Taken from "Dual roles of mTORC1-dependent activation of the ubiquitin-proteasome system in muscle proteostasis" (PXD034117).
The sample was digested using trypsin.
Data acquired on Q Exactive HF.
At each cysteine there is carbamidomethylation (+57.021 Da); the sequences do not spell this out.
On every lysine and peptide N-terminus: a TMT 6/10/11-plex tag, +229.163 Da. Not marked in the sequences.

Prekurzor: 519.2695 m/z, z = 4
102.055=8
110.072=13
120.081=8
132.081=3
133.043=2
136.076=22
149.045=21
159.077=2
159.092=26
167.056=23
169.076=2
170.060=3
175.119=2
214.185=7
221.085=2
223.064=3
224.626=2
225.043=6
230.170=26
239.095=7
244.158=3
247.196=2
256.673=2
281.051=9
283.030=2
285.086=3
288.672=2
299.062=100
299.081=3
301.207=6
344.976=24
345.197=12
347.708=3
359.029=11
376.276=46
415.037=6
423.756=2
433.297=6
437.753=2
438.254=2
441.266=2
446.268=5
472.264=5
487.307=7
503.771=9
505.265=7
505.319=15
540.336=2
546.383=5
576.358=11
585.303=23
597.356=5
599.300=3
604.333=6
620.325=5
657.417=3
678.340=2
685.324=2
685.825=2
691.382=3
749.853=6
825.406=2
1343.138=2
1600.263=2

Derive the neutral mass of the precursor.
The neutral mass is 2073.049 Da, from (m/z − 1.00728) × 4.

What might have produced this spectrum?
1. DIRPYCYWDAEK: 99%

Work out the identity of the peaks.
102.055 = E immonium, 133.043 = C(cam) immonium, 136.076 = Y immonium, 159.092 = W immonium, 230.170 = intact tag, 244.158 = y2-H2O++, 345.197 = b1, 347.708 = b4-NH3++, 376.276 = y1, 437.753 = b5++, 487.307 = y2-H2O, 505.319 = y2, 576.358 = y3, 597.356 = b3-NH3, 599.300 = b7++, 691.382 = y4, 749.853 = b9++